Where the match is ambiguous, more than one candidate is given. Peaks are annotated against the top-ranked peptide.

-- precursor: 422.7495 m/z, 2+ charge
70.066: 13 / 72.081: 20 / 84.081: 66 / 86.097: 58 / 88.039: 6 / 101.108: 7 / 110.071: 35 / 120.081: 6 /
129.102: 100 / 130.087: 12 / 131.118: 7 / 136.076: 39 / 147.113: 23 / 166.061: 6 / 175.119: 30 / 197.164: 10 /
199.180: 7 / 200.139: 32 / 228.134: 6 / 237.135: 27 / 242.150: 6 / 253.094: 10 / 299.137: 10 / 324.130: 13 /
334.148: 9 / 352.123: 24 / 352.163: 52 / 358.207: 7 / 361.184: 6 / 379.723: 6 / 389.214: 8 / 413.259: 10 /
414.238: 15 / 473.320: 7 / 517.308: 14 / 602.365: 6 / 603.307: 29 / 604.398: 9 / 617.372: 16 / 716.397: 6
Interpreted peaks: immonium K-NH3 (84.08), immonium L/I (86.10), a(1) (101.11), y(1) (175.12), y(3) (361.18), prec-NH3(2+) (414.24), y(5) (603.31), y(6) (716.40)
Best candidate: KILEEGR
P(correct): 0.50
Also possible: KIELGER (prob. 0.45)

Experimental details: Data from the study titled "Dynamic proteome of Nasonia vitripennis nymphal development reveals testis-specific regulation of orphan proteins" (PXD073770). Sample source (organism): Nasonia vitripennis. The protease used was trypsin. Mass spectrometer: Q Exactive HF.